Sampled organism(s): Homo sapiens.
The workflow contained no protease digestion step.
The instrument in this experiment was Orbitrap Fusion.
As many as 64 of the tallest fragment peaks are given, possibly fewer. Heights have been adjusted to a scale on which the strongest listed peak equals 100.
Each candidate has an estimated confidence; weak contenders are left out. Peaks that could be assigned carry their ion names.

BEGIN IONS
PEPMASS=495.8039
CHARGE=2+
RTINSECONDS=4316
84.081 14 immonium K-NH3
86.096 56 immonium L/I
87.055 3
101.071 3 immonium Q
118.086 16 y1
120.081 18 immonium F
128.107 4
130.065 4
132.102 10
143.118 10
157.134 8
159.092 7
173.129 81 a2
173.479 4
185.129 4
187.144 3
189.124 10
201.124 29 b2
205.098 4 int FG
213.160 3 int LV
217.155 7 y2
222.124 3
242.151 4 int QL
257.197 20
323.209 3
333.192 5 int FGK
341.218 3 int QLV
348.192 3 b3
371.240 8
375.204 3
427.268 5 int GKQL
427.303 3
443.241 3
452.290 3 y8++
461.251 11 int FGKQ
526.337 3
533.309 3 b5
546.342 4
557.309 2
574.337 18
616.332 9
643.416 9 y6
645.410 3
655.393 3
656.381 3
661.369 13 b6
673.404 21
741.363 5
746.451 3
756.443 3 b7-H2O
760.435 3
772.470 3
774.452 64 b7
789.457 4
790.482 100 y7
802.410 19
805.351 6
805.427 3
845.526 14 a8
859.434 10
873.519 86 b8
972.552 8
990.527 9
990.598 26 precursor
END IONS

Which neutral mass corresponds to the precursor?
Mass (neutral) 989.593 Da, computed as (m/z − 1.00728) × 2.

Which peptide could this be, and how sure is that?
  SIFGKQLVV [0.99]

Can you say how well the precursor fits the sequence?
That is an error of +2.3 ppm, since the calculated m/z is 495.8028.